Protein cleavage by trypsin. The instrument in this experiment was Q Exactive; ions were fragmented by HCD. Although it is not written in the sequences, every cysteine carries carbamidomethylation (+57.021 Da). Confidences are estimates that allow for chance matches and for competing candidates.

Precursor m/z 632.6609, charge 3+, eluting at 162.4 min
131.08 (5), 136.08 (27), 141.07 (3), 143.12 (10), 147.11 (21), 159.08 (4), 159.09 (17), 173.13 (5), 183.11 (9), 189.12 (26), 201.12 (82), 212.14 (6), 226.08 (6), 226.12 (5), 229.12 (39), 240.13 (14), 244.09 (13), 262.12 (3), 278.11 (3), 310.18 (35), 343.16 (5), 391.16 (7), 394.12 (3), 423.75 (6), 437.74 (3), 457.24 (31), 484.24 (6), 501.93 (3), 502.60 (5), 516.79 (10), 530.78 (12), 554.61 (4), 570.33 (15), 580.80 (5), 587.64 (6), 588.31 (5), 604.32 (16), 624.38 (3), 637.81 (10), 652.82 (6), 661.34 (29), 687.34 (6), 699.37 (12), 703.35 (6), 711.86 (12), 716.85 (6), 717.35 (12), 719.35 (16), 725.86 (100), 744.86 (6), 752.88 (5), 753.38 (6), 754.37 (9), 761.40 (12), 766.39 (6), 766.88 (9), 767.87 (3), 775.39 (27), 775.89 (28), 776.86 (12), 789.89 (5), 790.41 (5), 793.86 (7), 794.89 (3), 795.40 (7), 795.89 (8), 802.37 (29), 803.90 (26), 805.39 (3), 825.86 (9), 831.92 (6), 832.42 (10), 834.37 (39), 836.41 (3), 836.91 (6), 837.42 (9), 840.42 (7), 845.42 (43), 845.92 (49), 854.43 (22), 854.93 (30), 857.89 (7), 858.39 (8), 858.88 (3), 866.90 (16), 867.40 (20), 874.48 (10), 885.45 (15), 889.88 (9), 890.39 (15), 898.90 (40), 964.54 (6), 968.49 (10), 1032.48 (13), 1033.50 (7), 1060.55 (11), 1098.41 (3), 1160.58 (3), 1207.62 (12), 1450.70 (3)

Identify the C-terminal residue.
Alanine [A].

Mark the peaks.
| m/z | ion |
|---|---|
| 725.86 | b11(2+) |
| 845.92 | b14-NH3(2+) |
| 845.42 | b14-H2O(2+) |
| 854.93 | b14(2+) 13C |
| 661.34 | b10(2+) |
| 775.89 | b12(2+) 13C |
| 775.39 | b12(2+) |
| 136.08 | immonium Y |
| 189.12 | y2 |
| 803.90 | b13(2+) |
| 854.43 | b14(2+) |
| 159.09 | immonium W |
| 604.32 | b9(2+) |
| 717.35 | b11-NH3(2+) |
| 1207.62 | b9 |
| 530.78 | b8(2+) |
| 1060.55 | b8 |
| 874.48 | b7 |
| 766.88 | b12-NH3(2+) |
| 795.40 | b13-NH3(2+) |
| 391.16 | internal FNE |
| 766.39 | b12-H2O(2+) |
| 716.85 | b11-H2O(2+) |
| 652.82 | b10-NH3(2+) |
| 343.16 | internal NEV |
| 1450.70 | b11 |
| 437.74 | b7(2+) |
| 794.89 | b13-H2O(2+) |
| 624.38 | b5 |
| 836.41 | y8 |

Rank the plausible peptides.
1. IKRPESYWFNEVGTVA - 99%